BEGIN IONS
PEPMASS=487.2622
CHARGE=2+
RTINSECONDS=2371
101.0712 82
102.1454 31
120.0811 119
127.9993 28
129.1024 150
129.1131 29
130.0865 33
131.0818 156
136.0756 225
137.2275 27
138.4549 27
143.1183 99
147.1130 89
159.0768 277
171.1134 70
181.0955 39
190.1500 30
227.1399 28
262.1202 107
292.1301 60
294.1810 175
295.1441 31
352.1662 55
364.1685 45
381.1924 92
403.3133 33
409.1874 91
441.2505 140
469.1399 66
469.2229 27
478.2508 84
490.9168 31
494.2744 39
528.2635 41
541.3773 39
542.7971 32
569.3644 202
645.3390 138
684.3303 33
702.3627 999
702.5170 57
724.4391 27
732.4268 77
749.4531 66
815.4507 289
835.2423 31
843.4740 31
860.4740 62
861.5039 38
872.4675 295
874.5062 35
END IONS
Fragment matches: 702.3627 (y(6)) | 872.4675 (y(8)) | 815.4507 (y(7)) | 159.0768 (b(2)) | 294.1810 (y(2)) | 131.0818 (a(2)) | 129.1024 (y(1)-H2O) | 441.2505 (y(3)) | 645.3390 (y(5)) | 120.0811 (imm(F)) | 262.1202 (internal GGF) | 143.1183 (internal GL-CO) | 409.1874 (internal GGFF) | 147.1130 (y(1)) | 171.1134 (internal GL) | 352.1662 (internal GFF) | 130.0865 (y(1)-NH3) | 295.1441 (internal FF)
Possible identities: {"TGLGGFFFK": 0.99}
Elemental formula: C49H68N10O11 | Bond coverage: 7 of 8 | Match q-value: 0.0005 | Species: Cellulophaga lytica | Neutral mass: 972.510 Da | Peptide ends: one end was not made by the enzyme | Order not fixed by the main ion series: G5-F6

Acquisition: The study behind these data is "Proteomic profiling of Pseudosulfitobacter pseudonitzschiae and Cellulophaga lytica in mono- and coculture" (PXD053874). Species in the dataset: Cellulophaga lytica and Pseudosulfitobacter pseudonitzschiae. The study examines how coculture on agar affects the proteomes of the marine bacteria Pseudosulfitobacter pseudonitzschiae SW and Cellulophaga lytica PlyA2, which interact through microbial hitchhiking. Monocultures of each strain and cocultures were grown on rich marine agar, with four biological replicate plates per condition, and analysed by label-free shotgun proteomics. Sample details: material: cells from agar colonies; medium: RMAR agar (1.2% agar). For digestion, trypsin was used. Instrument: Orbitrap Exploris 480 (fragmentation by HCD).